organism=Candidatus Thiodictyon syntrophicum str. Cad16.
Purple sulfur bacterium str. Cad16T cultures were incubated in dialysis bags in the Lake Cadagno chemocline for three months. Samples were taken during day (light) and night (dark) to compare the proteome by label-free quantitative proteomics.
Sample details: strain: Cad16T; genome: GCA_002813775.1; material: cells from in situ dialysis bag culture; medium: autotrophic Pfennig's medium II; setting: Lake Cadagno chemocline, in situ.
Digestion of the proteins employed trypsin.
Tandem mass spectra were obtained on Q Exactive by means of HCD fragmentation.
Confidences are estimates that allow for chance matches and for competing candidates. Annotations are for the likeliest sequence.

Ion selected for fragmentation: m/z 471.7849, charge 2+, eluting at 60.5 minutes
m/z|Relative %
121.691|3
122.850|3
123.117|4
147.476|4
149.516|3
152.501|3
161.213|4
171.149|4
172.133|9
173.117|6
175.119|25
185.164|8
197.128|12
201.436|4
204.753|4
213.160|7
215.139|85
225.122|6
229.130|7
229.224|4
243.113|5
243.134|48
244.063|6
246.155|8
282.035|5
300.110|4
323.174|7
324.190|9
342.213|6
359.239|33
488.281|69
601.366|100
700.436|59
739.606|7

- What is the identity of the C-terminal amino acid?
  The residue is arginine (R).

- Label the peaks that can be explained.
  175.119	y_1 +R
246.155	y_2 +A
359.239	y_3 +L
488.281	y_4 +E
601.366	y_5 +L
700.436	y_6 +V
243.134	b_2 +EL
229.130	y_2-17
342.213	y_3-17
225.122	b_2-18
324.190	b_3-18
215.139	a_2
185.164	internal LV-28
213.160	internal LV

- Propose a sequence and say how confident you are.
  ELVLELAR
Match confidence: 0.99

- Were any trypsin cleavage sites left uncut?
  Zero missed sites.

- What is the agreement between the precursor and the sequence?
  The calculated m/z comes out at 471.7846, for an error of +0.7 ppm.

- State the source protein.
  Aminodeoxychorismate lyase (THSYN_23285, A0A2K8UDC1), residues 209 to 216.